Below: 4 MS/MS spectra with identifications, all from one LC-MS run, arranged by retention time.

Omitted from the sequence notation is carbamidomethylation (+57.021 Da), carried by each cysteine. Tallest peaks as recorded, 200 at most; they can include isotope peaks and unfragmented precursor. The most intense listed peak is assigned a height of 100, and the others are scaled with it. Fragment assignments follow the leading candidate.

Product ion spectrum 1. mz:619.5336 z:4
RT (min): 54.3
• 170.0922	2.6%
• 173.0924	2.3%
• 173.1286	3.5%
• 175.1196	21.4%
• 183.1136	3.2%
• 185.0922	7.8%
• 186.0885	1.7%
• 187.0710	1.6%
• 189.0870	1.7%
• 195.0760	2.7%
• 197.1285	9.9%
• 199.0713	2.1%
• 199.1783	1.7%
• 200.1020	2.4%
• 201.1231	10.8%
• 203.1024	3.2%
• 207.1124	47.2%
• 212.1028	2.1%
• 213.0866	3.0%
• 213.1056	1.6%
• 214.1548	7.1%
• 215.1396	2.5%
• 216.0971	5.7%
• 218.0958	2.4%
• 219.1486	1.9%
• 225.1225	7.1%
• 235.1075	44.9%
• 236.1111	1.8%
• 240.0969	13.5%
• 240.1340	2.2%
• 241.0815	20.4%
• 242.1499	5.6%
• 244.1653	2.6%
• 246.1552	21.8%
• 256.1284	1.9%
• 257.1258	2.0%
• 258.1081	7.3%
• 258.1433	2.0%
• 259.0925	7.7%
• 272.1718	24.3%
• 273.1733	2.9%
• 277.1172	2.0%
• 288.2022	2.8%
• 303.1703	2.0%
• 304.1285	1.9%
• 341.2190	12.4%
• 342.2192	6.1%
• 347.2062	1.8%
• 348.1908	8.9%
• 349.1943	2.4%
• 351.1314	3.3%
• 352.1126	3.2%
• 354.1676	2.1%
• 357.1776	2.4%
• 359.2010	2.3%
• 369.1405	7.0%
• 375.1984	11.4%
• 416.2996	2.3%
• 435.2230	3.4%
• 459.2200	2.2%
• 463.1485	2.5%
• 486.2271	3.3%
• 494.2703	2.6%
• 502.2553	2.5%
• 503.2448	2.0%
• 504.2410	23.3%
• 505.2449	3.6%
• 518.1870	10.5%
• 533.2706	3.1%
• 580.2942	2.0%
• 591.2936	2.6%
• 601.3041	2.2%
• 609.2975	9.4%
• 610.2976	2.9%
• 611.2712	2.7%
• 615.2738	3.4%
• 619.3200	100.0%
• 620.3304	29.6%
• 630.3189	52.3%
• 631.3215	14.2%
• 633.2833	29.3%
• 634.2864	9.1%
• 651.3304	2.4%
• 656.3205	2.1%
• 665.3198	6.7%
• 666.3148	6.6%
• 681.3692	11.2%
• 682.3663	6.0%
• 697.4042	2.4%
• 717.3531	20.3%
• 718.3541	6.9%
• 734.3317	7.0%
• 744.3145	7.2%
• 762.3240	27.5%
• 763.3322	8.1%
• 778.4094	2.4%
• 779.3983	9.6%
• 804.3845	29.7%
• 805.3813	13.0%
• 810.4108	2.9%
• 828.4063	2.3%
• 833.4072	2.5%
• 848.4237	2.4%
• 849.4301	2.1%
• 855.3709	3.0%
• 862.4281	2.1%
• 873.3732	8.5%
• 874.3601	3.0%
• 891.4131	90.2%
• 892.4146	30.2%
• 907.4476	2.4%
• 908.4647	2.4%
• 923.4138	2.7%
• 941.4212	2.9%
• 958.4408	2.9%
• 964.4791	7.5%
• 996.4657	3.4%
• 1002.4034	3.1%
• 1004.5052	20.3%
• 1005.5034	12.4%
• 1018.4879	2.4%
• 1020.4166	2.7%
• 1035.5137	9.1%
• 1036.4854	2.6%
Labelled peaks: 175.1196 -> y(1) +R | 246.1552 -> y(2) +A | 375.1984 -> y(3) +E | 504.2410 -> y(4) +E | 633.2833 -> y(5) +E | 762.3240 -> y(6) +E | 242.1499 -> b(2) +QL | 958.4408 -> b(8) | 486.2271 -> y(4)-H2O | 744.3145 -> y(6)-H2O | 1002.4034 -> y(8)-NH3 | 225.1225 -> b(2)-NH3 | 354.1676 -> b(3)-NH3 | 611.2712 -> b(5)-H2O | 941.4212 -> b(8)-NH3 | 591.2936 -> b(10)-H2O 2+ | 214.1548 -> a(2) | 615.2738 -> precursor-NH3 4+ | 459.2200 -> internal EKNS | 505.2449 -> y(4) isotope | 634.2864 -> y(5) isotope | 763.3322 -> y(6) isotope
Top hit: QLEEEKNSLQEQQEEEEEAR - fairly high, 90%
Modified residues: none
Calculated monoisotopic mass: 2474.1045 Da
Bonds covered: 8 of 19

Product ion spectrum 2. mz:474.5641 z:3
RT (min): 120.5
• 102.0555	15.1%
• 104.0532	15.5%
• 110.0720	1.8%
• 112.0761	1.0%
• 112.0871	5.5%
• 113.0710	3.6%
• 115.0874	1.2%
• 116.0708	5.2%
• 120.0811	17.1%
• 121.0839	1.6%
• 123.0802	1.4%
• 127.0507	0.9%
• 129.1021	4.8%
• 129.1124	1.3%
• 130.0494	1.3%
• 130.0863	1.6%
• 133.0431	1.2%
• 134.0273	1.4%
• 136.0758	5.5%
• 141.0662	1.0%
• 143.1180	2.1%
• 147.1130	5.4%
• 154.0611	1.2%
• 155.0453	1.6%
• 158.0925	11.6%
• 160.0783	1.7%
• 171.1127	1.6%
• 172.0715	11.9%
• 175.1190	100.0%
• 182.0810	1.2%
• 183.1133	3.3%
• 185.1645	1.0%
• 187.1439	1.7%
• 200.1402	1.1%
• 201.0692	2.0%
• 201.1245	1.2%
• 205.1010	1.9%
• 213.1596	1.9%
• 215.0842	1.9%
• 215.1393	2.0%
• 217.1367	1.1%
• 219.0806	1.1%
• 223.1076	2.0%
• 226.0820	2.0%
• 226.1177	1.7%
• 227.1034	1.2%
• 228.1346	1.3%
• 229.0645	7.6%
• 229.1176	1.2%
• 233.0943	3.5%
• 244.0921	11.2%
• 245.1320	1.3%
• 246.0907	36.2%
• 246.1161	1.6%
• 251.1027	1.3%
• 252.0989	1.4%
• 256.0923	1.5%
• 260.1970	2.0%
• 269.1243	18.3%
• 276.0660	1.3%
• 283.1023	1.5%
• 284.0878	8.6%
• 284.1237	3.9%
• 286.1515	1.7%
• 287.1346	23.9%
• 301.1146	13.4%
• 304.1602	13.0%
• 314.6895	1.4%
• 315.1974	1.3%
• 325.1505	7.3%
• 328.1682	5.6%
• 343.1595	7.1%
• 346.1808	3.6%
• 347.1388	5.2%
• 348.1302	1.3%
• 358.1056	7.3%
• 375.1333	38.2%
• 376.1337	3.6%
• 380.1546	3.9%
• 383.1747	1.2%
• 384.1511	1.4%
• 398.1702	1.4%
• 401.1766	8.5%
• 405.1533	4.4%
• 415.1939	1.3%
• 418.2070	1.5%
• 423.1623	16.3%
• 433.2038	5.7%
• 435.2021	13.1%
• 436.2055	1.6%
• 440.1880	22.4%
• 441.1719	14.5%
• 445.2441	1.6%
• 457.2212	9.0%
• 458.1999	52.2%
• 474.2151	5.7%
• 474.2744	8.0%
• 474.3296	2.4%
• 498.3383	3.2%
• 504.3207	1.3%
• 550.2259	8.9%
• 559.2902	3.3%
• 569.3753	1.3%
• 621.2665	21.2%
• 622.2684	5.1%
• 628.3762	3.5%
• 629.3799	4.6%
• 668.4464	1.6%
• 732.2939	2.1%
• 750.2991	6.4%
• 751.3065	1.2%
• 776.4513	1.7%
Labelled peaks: 175.1190 -> y(1) +R | 304.1602 -> y(2) +E | 435.2021 -> y(3) +M | 550.2259 -> y(4) +D | 621.2665 -> y(5) +A | 750.2991 -> y(6) +E | 233.0943 -> b(2) +MT | 346.1808 -> b(3) +I | 445.2441 -> b(4) +V | 559.2902 -> b(5) +N | 158.0925 -> y(1)-NH3 | 286.1515 -> y(2)-H2O | 287.1346 -> y(2)-NH3 | 732.2939 -> y(6)-H2O | 215.0842 -> b(2)-H2O | 328.1682 -> b(3)-H2O | 205.1010 -> a(2) | 102.0555 -> imm E | 104.0532 -> imm M | 112.0871 -> imm R-NH3 | 129.1124 -> imm R | 436.2055 -> y(3) isotope | 622.2684 -> y(5) isotope | 751.3065 -> y(6) isotope
Top hit: MTIVNLEADMER - high, 99%
Modified residues: none
Calculated monoisotopic mass: 1420.6690 Da
Bonds covered: 10 of 11

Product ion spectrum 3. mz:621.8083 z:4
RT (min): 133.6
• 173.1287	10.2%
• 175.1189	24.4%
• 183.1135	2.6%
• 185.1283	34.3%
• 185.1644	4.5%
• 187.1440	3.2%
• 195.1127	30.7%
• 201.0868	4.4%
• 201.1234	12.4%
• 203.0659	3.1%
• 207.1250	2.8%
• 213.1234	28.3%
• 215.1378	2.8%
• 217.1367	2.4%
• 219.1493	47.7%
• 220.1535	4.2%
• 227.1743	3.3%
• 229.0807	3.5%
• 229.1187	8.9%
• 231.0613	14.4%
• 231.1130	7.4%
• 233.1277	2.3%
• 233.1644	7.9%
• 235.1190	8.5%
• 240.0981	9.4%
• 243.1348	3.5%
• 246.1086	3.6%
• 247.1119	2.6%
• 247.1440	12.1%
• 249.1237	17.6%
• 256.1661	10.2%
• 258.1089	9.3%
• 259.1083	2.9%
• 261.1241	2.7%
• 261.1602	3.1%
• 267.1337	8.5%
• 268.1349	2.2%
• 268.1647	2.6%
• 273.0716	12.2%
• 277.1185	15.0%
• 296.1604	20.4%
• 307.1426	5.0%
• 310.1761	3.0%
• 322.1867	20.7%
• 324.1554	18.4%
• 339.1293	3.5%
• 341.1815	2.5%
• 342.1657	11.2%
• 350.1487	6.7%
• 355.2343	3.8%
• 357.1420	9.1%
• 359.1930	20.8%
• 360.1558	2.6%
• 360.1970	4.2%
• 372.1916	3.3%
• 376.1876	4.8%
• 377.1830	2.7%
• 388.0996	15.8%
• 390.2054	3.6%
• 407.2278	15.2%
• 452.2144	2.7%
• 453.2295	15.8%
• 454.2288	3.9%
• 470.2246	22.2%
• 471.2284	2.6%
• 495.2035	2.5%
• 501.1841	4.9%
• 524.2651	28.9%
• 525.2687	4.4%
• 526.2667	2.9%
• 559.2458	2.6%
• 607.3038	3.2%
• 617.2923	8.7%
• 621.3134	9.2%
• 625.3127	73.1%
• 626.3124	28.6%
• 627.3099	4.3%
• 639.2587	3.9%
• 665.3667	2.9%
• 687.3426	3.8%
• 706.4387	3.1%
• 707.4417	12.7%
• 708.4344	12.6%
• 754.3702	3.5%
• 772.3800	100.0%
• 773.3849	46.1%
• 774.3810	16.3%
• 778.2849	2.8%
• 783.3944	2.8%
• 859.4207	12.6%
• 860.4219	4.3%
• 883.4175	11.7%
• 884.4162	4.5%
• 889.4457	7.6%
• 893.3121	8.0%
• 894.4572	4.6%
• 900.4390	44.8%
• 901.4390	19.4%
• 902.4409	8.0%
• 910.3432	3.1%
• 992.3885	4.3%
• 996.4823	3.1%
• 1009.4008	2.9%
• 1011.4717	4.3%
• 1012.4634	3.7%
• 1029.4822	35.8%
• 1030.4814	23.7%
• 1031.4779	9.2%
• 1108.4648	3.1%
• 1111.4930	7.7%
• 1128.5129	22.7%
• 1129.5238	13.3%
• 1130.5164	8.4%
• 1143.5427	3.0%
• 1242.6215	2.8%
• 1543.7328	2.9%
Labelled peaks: 310.1761 -> y(2) +YK | 407.2278 -> y(3) +P | 772.3800 -> y(6) +YTT | 859.4207 -> y(7) +S | 996.4823 -> y(8) +H | 1143.5427 -> y(9) +F | 1543.7328 -> y(13) | 889.4457 -> y(15) 2+ +PH | 247.1440 -> b(2) +FV | 376.1876 -> b(3) +E | 1242.6215 -> b(11) | 390.2054 -> y(3)-NH3 | 296.1604 -> y(5)-H2O 2+ | 754.3702 -> y(6)-H2O | 219.1493 -> a(2) | 350.1487 -> internal PHD | 220.1535 -> a(2) isotope | 773.3849 -> y(6) isotope | 860.4219 -> y(7) isotope
Top hit: FVEFLAPHDVSVFHSYTTPYK - high, 99%
Modified residues: none
Calculated monoisotopic mass: 2483.2161 Da
Bonds covered: 11 of 20

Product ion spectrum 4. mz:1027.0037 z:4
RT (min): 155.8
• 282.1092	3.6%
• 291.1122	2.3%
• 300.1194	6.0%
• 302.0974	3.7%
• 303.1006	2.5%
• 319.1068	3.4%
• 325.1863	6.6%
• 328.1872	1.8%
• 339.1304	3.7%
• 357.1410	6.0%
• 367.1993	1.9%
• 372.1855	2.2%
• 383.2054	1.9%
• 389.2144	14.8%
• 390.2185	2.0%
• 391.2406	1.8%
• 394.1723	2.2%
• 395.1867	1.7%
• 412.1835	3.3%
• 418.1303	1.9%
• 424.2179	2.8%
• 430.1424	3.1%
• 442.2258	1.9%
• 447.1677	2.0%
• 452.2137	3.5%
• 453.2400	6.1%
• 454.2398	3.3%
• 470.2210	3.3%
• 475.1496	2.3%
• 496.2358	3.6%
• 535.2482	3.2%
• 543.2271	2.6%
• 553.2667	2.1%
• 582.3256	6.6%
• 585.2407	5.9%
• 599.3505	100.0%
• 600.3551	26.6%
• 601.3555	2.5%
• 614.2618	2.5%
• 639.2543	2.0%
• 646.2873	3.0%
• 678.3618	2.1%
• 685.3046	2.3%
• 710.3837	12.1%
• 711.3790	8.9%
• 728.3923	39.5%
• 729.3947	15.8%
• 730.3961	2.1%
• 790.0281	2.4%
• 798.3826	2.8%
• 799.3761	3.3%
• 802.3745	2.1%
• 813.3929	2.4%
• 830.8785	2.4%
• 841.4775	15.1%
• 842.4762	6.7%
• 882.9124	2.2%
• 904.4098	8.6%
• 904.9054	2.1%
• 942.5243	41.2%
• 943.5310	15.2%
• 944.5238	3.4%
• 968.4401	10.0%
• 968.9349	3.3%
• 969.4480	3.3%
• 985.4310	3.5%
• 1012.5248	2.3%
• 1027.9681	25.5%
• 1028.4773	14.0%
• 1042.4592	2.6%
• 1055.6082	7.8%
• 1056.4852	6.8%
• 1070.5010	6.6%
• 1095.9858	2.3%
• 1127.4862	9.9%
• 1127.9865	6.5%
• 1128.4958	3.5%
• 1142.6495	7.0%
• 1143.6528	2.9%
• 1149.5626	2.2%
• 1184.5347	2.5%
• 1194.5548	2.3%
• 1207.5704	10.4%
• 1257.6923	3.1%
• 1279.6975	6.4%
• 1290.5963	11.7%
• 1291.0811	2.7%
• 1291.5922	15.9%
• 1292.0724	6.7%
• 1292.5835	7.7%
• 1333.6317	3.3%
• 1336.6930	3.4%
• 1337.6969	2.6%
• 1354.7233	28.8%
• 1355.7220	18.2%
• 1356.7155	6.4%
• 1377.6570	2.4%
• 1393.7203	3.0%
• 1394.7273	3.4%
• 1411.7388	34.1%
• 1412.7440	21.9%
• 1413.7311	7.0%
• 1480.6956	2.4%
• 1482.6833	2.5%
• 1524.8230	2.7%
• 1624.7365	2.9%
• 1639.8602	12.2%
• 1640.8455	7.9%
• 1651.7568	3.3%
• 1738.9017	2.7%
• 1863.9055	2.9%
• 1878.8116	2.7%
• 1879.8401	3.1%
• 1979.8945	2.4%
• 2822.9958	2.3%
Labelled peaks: 389.2144 -> y(3) +NQK | 599.3505 -> y(5) +PL | 728.3923 -> y(6) +E | 841.4775 -> y(7) +I | 942.5243 -> y(8) +T | 1055.6082 -> y(9) +L | 1142.6495 -> y(10) +S | 1257.6923 -> y(11) +D | 1354.7233 -> y(12) +P | 1411.7388 -> y(13) +G | 1524.8230 -> y(14) +I | 1639.8602 -> y(15) +D | 1738.9017 -> y(16) +V | 418.1303 -> b(3) +[Acetyl]-MED | 475.1496 -> b(4) +G | 799.3761 -> b(7) +KPV | 985.4310 -> b(8) +W | 1056.4852 -> b(9) +A | 1290.5963 -> b(11) +PH | 802.3745 -> b(14) 2+ +PTD | 535.2482 -> b(14) 3+ | 830.8785 -> b(15) 2+ +G | 904.4098 -> b(16) 2+ +F | 968.4401 -> b(17) 2+ +Q | 1127.4862 -> b(20) 2+ +M[Oxidation]GN | 1291.0811 -> b(23) 2+ +IVD | 372.1855 -> y(3)-NH3 | 582.3256 -> y(5)-NH3 | 710.3837 -> y(6)-H2O | 1336.6930 -> y(12)-H2O | 1393.7203 -> y(13)-H2O | 1394.7273 -> y(13)-NH3 | 585.2407 -> b(5)-H2O | 282.1092 -> internal PDS-H2O | 300.1194 -> internal PDS | 302.0974 -> internal EDG | 319.1068 -> internal M[Oxidation]GN | 325.1863 -> internal PLN | 328.1872 -> internal IVD | 357.1410 -> internal GPDS | 383.2054 -> internal PVW | 447.1677 -> internal QM[Oxidation]GN | 646.2873 -> internal PTDGFQ | 390.2185 -> y(3) isotope | 600.3551 -> y(5) isotope | 601.3555 -> y(5) 2nd isotope | 729.3947 -> y(6) isotope | 730.3961 -> y(6) 2nd isotope | 842.4762 -> y(7) isotope | 904.9054 -> b(16) 2+ isotope | 943.5310 -> y(8) isotope | 968.9349 -> b(17) 2+ isotope | 1127.9865 -> b(20) 2+ isotope | 1128.4958 -> b(20) 2+ 2nd isotope | 1143.6528 -> y(10) isotope | 1291.5922 -> b(11) isotope | 1337.6969 -> y(12)-H2O isotope | 1355.7220 -> y(12) isotope | 1356.7155 -> y(12) 2nd isotope | 1412.7440 -> y(13) isotope
Top hit: [Acetyl]-MEDGKPVWAPHPTDGFQM[Oxidation]GNIVDIGPDSLTIEPLNQK - fairly high, 90%
Modified residues: acetylation on the N-terminus and oxidation on M18
Calculated monoisotopic mass: 4103.9609 Da
Bonds covered: 24 of 36

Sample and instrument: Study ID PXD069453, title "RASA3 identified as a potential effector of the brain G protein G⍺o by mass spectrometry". Organism of origin: Mus musculus. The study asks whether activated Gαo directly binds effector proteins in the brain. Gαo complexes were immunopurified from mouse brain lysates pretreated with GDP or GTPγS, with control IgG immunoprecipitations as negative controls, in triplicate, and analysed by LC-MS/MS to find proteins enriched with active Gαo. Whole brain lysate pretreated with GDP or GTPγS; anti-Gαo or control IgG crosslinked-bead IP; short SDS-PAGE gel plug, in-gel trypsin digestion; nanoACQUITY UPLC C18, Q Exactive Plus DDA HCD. The sample: material: whole brain lysate immunoprecipitate; treatment: control IgG IP; extract: gel plug in-gel tryptic digest. Protease for the digest: trypsin. The experiment used Q Exactive Plus as its mass spectrometer.